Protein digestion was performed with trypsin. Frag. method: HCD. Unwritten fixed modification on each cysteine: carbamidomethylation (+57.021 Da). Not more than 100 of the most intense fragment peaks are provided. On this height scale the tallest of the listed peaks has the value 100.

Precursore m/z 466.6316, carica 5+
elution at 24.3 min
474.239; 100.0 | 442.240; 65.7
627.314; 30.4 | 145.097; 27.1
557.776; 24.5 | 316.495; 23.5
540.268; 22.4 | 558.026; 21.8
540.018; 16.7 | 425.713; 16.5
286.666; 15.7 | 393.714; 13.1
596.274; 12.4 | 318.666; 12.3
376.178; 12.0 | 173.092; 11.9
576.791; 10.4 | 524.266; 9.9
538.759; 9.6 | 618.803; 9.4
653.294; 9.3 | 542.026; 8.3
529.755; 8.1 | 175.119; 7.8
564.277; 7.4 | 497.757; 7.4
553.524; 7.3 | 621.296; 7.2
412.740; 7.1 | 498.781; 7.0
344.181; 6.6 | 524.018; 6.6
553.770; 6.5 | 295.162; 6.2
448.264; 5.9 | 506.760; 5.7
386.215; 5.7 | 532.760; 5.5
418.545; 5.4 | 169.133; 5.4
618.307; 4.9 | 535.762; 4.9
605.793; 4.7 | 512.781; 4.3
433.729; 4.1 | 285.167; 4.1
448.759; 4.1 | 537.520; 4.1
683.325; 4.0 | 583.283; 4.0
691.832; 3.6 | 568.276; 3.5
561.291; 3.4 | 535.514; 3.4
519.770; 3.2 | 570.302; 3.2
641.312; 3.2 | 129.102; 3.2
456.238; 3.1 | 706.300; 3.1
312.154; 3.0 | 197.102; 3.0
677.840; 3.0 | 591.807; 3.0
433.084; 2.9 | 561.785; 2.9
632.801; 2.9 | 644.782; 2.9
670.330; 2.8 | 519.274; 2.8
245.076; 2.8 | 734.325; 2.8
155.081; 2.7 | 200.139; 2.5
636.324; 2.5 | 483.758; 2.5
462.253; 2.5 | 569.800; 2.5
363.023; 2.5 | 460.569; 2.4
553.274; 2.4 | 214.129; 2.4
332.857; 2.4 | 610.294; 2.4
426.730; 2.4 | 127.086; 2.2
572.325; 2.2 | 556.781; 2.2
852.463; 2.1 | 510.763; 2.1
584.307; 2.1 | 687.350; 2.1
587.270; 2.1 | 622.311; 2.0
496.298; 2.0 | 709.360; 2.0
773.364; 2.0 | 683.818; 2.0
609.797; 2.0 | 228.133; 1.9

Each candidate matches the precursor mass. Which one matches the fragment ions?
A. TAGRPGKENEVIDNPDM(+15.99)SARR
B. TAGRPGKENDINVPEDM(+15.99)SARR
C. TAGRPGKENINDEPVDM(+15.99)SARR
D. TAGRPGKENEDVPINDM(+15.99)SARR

C, TAGRPGKENINDEPVDM(+15.99)SARR. b and y ions with a match: 8 for A, 11 for B, 18 for C and 7 for D.

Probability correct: 99%
Assignments: 145.097: a2; 155.081: b2-18; 173.092: b2; 175.119: y1; 200.139: int. NI-28; 214.129: int. GR; 228.133: int. NI; 245.076: int. DE; 285.167: int. AGR; 286.666: y5-64^2; 312.154: int. PVD; 316.495: y8^3; 318.666: y5^2; 344.181: y6-64^2; 376.178: y6^2; 386.215: b4; 393.714: y7-64^2; 418.545: b12^3; 425.713: y7^2; 442.240: y8-64^2; 456.238: b9^2; 474.239: y8^2; 506.760: y9-64^2; 512.781: b10^2; 529.755: y9-18^2; 538.759: y9^2; 561.291: b11-17^2; 564.277: y10-64^2; 569.800: b11^2; 570.302: b11^2+i; 572.325: y5-64; 587.270: y10-18^2; 596.274: y10^2; 618.307: y5-18; 618.803: b12-17^2; 621.296: y11-64^2; 627.314: b12^2; 636.324: y5; 644.782: y11-17^2; 653.294: y11^2; 683.325: b13-17^2; 687.350: y6-64; 691.832: b13^2; 734.325: y6-17